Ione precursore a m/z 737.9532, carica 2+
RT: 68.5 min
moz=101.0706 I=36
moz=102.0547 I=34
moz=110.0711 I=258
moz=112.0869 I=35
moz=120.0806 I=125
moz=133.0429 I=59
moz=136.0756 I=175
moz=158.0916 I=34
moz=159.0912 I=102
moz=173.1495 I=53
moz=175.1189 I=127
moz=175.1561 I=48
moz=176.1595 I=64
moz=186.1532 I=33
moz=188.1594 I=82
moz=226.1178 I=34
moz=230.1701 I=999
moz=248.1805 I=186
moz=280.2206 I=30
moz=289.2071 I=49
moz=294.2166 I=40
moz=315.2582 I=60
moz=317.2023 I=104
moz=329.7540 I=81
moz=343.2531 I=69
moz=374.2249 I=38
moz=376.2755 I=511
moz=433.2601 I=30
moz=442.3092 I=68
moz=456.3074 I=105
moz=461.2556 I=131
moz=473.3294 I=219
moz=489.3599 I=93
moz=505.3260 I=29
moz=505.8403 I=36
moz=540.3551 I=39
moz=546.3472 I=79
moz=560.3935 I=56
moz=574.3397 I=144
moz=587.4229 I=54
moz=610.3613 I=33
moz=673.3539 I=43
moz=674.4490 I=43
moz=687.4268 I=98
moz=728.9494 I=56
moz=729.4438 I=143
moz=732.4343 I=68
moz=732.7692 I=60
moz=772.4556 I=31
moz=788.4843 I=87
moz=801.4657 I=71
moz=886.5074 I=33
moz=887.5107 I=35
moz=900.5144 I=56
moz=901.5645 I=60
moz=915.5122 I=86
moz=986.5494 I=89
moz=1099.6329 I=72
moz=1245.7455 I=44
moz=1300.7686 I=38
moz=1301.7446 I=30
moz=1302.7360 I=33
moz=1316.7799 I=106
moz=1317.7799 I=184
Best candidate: (+229.16)-SGSLLNNAIK(+229.16)
Confidence: 99%
Modifications: a TMT 6/10/11-plex tag on the N-terminus and a TMT 6/10/11-plex tag on K10
Precursor error: -0.2 ppm
Share of listed intensity explained: 49%
Bonds covered: 9 of 9
Protein's organism: Bos taurus
Order taken from the database: none
Matched peaks:
| m/z | ion |
|---|---|
| 230.1701 | intact tag |
| 289.2071 | a_1 |
| 317.2023 | b_1 |
| 374.2249 | b_2 |
| 376.2755 | y_1 |
| 433.2601 | a_3 |
| 461.2556 | b_3 |
| 489.3599 | y_2 |
| 546.3472 | a_4 |
| 560.3935 | y_3 |
| 574.3397 | b_4 |
| 687.4268 | b_5 |
| 728.9494 | parent-H2O++ |
| 729.4438 | parent-NH3++ |
| 788.4843 | y_5 |
| 801.4657 | b_6 |
| 887.5107 | a_7 |
| 901.5645 | y_6 |
| 915.5122 | b_7 |
| 986.5494 | b_8 |
| 1099.6329 | b_9 |

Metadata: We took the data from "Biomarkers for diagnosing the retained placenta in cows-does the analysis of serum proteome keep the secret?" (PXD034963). The sample was obtained from Bos taurus. Sample details: material: serum; time: 12-24 h after calving; mixed groups: retained placenta and physiologic puerperium samples plus pooled internal standard. Digestion of the proteins employed trypsin. Recorded on Q Exactive.